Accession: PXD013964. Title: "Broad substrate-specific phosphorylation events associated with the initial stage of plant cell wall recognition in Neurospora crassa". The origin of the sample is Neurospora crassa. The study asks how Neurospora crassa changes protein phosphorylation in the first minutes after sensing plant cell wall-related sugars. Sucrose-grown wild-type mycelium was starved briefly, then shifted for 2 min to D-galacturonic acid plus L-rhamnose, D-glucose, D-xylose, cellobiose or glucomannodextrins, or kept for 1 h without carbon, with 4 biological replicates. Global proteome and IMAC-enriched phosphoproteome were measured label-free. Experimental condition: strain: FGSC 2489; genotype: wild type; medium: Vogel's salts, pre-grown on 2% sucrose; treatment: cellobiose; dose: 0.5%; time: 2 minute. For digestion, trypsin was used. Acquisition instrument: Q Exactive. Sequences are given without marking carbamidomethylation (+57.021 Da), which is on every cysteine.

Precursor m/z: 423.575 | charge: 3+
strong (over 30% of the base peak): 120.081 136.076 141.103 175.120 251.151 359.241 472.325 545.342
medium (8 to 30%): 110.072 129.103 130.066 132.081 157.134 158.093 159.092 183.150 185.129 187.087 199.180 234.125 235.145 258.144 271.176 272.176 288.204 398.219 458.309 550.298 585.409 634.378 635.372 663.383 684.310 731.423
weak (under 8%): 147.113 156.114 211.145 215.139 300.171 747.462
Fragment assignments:
y1	175.120
y2	288.204
y3	359.241
y4	472.325
y5	585.409
b2	251.151
b3	398.219
b6	684.310
y1-NH3	158.093
y2-NH3	271.176
Imm-H	110.072
Imm-F	120.081
Top candidate: LHFNGDIIAIR
Confidence: 99%
Alternatives: -
Mods: none | Calculated mass: 1267.7037 Da | Explained intensity: 40% | Cleavages seen: 7 of 10 | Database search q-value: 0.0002 | From protein: MAP kinase activator (NCU06593, Q7S9S2) | Residues: 500-510 | Organism: Neurospora crassa | Measured neutral mass: 1267.703 Da